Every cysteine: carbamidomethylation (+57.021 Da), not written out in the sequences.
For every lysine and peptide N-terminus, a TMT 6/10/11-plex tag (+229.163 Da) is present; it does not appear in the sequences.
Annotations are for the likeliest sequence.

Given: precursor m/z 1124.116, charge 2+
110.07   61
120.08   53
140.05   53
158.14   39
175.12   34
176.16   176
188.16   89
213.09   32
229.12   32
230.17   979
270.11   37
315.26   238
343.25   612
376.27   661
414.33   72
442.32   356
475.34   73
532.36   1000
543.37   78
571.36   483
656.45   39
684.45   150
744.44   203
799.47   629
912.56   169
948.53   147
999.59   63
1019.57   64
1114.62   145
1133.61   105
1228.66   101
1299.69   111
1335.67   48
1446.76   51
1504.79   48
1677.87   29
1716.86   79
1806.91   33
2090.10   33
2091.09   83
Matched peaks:
* 120.08 = immonium F
* 213.09 = int PD
* 229.12 = int VE
* 230.17 = tag ion
* 270.11 = int GPD
* 315.26 = a1
* 343.25 = b1
* 376.27 = y1
* 414.33 = a2
* 442.32 = b2
* 475.34 = y2
* 532.36 = y3
* 543.37 = a3
* 571.36 = b3
* 656.45 = a4
* 684.45 = b4
* 744.44 = y5
* 799.47 = b5
* 912.56 = b6
* 948.53 = y7
* 999.59 = b7
* 1019.57 = y8
* 1114.62 = b8
* 1133.61 = y9
* 1228.66 = b9
* 1299.69 = b10
* 1335.67 = y11
* 1446.76 = b11
Best hit: LVELDLSDNAFGPDGVK - 99%
Mods: only the fixed ones
Source protein: Ran GTPase-activating protein 1 (NEMVEDRAFT_v1g218953, A7SXB3)
Location: 117-133
Observed mass: 2246.217 Da

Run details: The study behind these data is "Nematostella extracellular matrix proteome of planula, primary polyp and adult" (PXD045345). Organism(s): Nematostella vectensis. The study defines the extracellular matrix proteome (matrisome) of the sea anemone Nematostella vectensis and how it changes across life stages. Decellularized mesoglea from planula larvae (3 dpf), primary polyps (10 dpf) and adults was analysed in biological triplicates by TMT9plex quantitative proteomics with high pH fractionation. Sample conditions: material: decellularized mesoglea (extracellular matrix). The digest was prepared with trypsin. MS/MS acquired on Q Exactive.